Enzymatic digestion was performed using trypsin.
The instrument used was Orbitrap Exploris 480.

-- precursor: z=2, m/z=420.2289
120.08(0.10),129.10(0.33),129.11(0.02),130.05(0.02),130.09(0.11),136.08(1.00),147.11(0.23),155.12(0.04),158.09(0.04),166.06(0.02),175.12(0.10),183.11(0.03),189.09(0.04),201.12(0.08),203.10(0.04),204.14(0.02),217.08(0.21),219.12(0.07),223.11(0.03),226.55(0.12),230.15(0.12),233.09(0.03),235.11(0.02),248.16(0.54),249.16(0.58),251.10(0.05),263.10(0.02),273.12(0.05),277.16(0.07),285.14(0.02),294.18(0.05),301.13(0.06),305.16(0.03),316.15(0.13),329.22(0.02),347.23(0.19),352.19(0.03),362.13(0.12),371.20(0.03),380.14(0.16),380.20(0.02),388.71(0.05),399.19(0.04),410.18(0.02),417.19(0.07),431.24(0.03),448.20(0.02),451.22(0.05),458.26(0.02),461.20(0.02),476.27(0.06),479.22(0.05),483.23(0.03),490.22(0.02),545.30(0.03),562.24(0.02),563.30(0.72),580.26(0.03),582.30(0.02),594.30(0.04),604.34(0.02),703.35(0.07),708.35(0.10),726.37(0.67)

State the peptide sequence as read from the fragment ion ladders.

The precursor is at m/z 420.2289, its charge is 2+, and its neutral mass is 838.443 Da.

Series: y; read from: C-terminus; start: water plus a proton (19.018):
y1 147.11: +128.09 = K
y2 248.16: +101.05 = T
y3 347.23: +99.07 = V
y4 476.27: +129.04 = E
y5 563.30: +87.03 = S
y6 726.37: +163.07 = Y
The gap from the last y ion to the whole peptide (MH+) is 113.08, which corresponds to L/I

The matching sequence is IYSEVTK, which has a calculated mass of 838.444 Da. The ladders do not distinguish L from I.

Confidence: 0.99
Ions assigned: 147.11: y1 | 248.16: y2 | 347.23: y3 | 476.27: y4 | 563.30: y5 | 726.37: y6 | 277.16: b2 | 129.10: y1-H2O | 130.09: y1-NH3 | 230.15: y2-H2O | 329.22: y3-H2O | 458.26: y4-H2O | 545.30: y5-H2O | 708.35: y6-H2O | 249.16: a2 | 183.11: internal-VT-H2O | 189.09: internal-SE-CO | 201.12: internal-VT | 217.08: internal-SE | 223.11: internal-YS-CO | 233.09: internal-YS-H2O | 251.10: internal-YS | 316.15: internal-SEV | 362.13: internal-YSE-H2O | 380.14: internal-YSE | 479.22: internal-YSEV | 136.08: imm. Y